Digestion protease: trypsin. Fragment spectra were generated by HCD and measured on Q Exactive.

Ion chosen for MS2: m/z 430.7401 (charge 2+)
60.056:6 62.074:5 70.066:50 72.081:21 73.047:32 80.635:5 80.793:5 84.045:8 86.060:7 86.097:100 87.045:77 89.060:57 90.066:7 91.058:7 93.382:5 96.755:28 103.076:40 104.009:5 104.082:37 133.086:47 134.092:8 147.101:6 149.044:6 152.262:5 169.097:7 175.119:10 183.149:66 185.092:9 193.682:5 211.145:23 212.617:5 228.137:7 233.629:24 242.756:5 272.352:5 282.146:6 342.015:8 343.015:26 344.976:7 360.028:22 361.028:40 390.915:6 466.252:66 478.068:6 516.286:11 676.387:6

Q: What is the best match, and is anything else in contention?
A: [Acetyl]-AAPIPHGR (0.95)

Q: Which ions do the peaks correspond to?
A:
m/z 175.119: y1
m/z 466.252: y4
m/z 233.629: y4++
m/z 676.387: y6
m/z 185.092: b2
m/z 282.146: b3
m/z 86.060: a1
m/z 70.066: imm(P)
m/z 86.097: imm(L/I)

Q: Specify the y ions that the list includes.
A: y1, y4 and y6.